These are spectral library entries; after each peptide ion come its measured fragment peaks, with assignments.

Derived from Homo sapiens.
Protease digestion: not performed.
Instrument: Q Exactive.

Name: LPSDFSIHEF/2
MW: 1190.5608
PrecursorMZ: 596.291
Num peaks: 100
120.078 20 Imm-F
129.102 18
132.102 4
133.086 6
136.076 21
165.055 5
165.069 4
166.086 11 y1
182.081 16
183.150 17 a2
185.092 5
196.061 5
200.103 13
201.087 13
211.144 13 b2
218.114 7
223.108 6
226.155 13
231.098 3
239.102 8
245.128 5
249.160 5
265.155 5
269.113 12
276.101 4
277.086 3
277.118 6 y2-H2O
294.181 4
300.119 4 int PSD
323.207 5
330.112 8
331.099 9
339.240 6
348.123 4
355.070 5
358.069 10
359.196 3
366.678 6
392.684 3
410.173 9
415.204 9
432.189 10 y3
449.232 6 b8++
450.742 4
464.740 9
475.001 4
495.429 7
497.281 5
565.988 4
568.355 11
579.348 7
588.314 5
598.006 4
598.334 7
626.365 7
632.307 4 y5
635.701 6
636.033 10
636.368 5
647.305 4 b6
673.394 5
674.059 5
679.373 3
711.134 12
713.126 15
732.380 3
736.434 5
766.365 5
769.942 3
779.372 12 y6
783.922 11
791.459 3
794.312 4
808.461 4
816.356 6
841.965 3
864.472 4
867.994 3
894.398 11 y7
896.496 4
913.396 14
913.420 4
913.976 4
921.053 5
926.463 7
928.475 30
942.459 3
954.537 5
963.409 4 y8-H2O
981.428 40 y8
1026.504 6 b9
1027.524 7
1078.481 100 y9
1191.556 40
1679.927 19
1694.933 12
1762.958 12
1905.076 49
1954.144 12
2018.167 13
Match confidence: very high, 99%

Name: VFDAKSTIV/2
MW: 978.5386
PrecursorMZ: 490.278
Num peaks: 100
120.074 42
129.103 33
132.102 8
136.076 10
169.134 4
182.081 5
186.088 3
197.129 3
200.144 5
207.113 4
216.123 6
219.150 100 a2
231.171 5 y2
235.109 3
247.144 25 b2
249.160 4
263.104 5
277.119 5
284.160 6
284.684 6
297.156 5
303.144 7
315.166 11 int DAK
331.098 7
334.139 5 int FDA
362.170 17 b3
366.177 6
368.205 4
384.188 7
391.743 11
392.183 3
399.196 3
399.246 4
402.200 11 int DAKS
404.193 4
405.215 3 a4
412.256 3
419.996 3
428.252 3
430.266 10 int KSTI
433.211 8 b4
437.178 3
458.196 3
462.235 7 int FDAK
467.227 4
473.309 4
483.293 4
485.231 14
501.302 7
503.244 19
511.286 3
532.250 4
547.344 15 y5
549.263 13
561.304 6 b5
567.252 6
569.257 3
570.327 3
580.310 6
588.336 25
598.320 27
616.331 43
618.384 25 y6
619.286 3
630.324 3 b6-H2O
632.305 14
648.335 4 b6
650.315 14
666.311 3
683.411 5
684.296 16
697.393 3
699.406 6
706.319 4
713.358 13
715.401 9 y7-H2O
717.384 3
721.391 4 a7
727.363 4
731.373 31 b7-H2O
733.414 66 y7
735.401 17
745.396 9
746.386 4
747.332 5
749.385 26 b7
751.335 19
755.332 25
763.396 24
766.485 15
797.379 24
834.363 7
840.417 14
844.458 12 b8-H2O
850.400 5
862.473 13 b8
868.417 46
880.479 32 y8
910.457 4
980.604 12
Match confidence: very high, 99%

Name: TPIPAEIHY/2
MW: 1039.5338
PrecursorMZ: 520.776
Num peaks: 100
120.079 14
123.044 3
136.076 47 Imm-Y
149.045 3
155.081 8
157.097 4
166.086 9
167.056 7
169.098 3
171.113 16 a2
182.081 67 y1
183.149 15
185.165 3
193.097 38
199.108 22 b2
200.102 5
211.144 7
214.101 3
221.092 3
223.064 3
239.102 58
243.135 3
245.077 3
251.150 3
263.069 8
268.165 8
283.049 3
295.179 3
296.159 9
298.139 14 int PAE
299.061 23
301.059 25
301.129 3 y2-H2O
311.645 4
313.189 9
319.139 38 y2
328.114 3
329.102 28
331.099 18
334.639 3
338.173 6
344.978 4
352.649 9
358.161 5
361.026 3
371.659 3
374.101 24
383.228 4
391.128 3
392.112 16
411.226 8 int IPAE
417.035 9
424.220 6
432.224 8 y3
442.229 4
445.176 4
462.167 3
473.168 4
491.185 3
494.673 4
502.162 4
505.196 4
530.198 3
539.247 24
540.235 14
548.280 22 int PAEIH
557.256 41
561.265 3 y4
566.297 4
568.362 3
573.193 8
574.183 4
576.252 4
587.357 4
591.210 8
622.278 4
623.376 11
632.304 5 y5
640.290 11
665.277 3
673.284 7
676.308 5
686.282 55
688.277 3
690.284 3
692.943 8
693.353 12
704.288 41
711.353 6
729.357 100 y6
731.353 3
739.353 3
745.286 3
757.361 3
778.376 10
779.355 3
785.349 4
787.329 20
830.434 8
842.415 7
Match confidence: very high, 99%

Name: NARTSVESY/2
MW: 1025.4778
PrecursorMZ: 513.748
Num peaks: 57
123.043 1
129.102 1
136.076 17 Imm-Y
158.092 2 a2
165.054 13
171.077 1
182.081 38 y1
187.108 2 int SV
199.071 2 int ES-H2O
217.082 2 int ES
223.107 7
235.119 1
251.102 4 y2-H2O
269.113 29 y2
301.174 2
316.130 1
342.187 3 b3
350.662 2
362.134 3
364.659 1
380.144 1 y3-H2O
443.237 1 b4
495.235 1
502.275 1 a5
504.731 2
530.268 11 b5
550.276 2
573.300 1
595.298 1
599.323 2
601.340 22 a6
612.310 2 b6-NH3
628.354 1
629.336 35 b6
644.335 1
660.328 2
678.331 1
712.367 1
713.357 2
714.380 2
716.365 1
728.317 2
730.384 27 a7
740.367 2 b7-H2O
741.354 4 b7-NH3
742.344 2
758.378 100 b7
799.406 2
800.393 1
801.416 1
815.401 2
817.414 16 a8
827.399 17 b8-H2O
841.402 6 y7
845.410 37 b8
912.436 1 y8
922.424 1
Match confidence: very high, 99%

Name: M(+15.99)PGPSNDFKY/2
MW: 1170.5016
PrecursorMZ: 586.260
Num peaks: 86
120.044 5
120.081 23 Imm-F
123.475 5
123.483 3
129.102 44
130.051 2
136.062 6
136.076 23 Imm-Y
141.215 3
146.060 5
152.057 7
163.087 3
166.054 5
166.087 3
174.056 10
181.098 10 b2-CH4SO
182.081 14 y1
183.149 4
185.093 3
187.145 3
213.087 8
217.101 3 a2
217.134 5
232.758 3
235.118 28
243.074 4
245.097 7 b2
245.129 3
251.153 3
254.161 8
260.196 5
263.105 3
276.171 6
283.129 3
284.186 5
299.135 3
310.176 7 y2
329.101 6
347.175 3
366.175 4
403.716 7
406.673 4
414.159 4
416.706 5
455.233 4
455.732 10
456.697 4
461.217 4
480.202 5
493.902 16
493.961 4
504.259 7
512.215 4
517.724 4
522.766 6
528.790 4
536.272 4
553.780 8
554.270 13 y4-H2O
555.284 5
568.235 5
577.319 1
610.345 4
638.352 6
651.271 10 b7-CH4SO
659.301 6
697.266 9 b7-H2O
700.455 8
701.454 14
707.352 5
715.278 4 b7
772.399 11
798.341 9 b8-CH4SO
824.434 11
828.414 8
862.335 9 b8
870.393 7 y7
872.406 5
910.446 8
911.384 14
927.421 12 y8
928.440 6
1024.473 7 y9
1062.532 58
1152.633 15
1170.493 100
Match confidence: very high, 99%

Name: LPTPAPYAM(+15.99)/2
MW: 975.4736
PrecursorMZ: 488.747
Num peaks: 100
120.081 12
129.102 9
130.050 2
132.102 5
133.086 2
136.076 11 Imm-Y
138.055 2
141.103 3
149.027 5
165.054 2
166.053 48 y1
166.086 3
169.097 7
171.113 4
173.092 11 y2-CH4SO
173.128 5
181.097 5
182.081 3
183.149 5 a2
185.092 2
185.165 6
195.076 2
197.128 2
199.108 9
199.181 2
201.125 2
211.144 6 b2
213.160 11
216.134 4
226.118 100
233.128 7
237.090 27 y2
240.134 2
243.135 2
244.129 78
245.097 3
245.186 45
252.135 4
261.123 7
278.150 3
280.129 1
282.180 3
283.143 2
294.180 4 b3-H2O
301.153 3
311.208 3
312.191 12 b3
323.207 2
329.218 17
332.161 15 int APY
339.202 7
342.672 1
349.186 3
357.213 17
365.221 2
367.197 13 int PTPA
395.240 3
400.154 2 y3
400.200 3
401.217 4
409.246 2 b4
415.197 1
417.245 2
418.994 11
429.214 8 int PAPY
433.209 6 y4-CH4SO
442.303 2
445.245 4
446.242 2
452.289 5 a5
467.241 2
470.253 2
472.255 3
480.284 15 b5
494.543 3
497.207 18 y4
500.250 7 int PAPYA
502.266 2
504.246 2 y5-CH4SO
530.258 2
542.301 3
568.245 2 y5
577.335 5 b6
598.322 2
600.280 3
601.230 4
601.302 8 y6-CH4SO
613.336 4
627.309 2 int PTPAPY
665.295 4 y6
680.339 3
698.350 3
702.347 3 y7-CH4SO
712.401 7 a7
722.382 2 b7-H2O
740.400 11 b7
783.445 3 a8
793.428 3 b8-H2O
810.453 2
811.438 15 b8
Match confidence: very high, 99%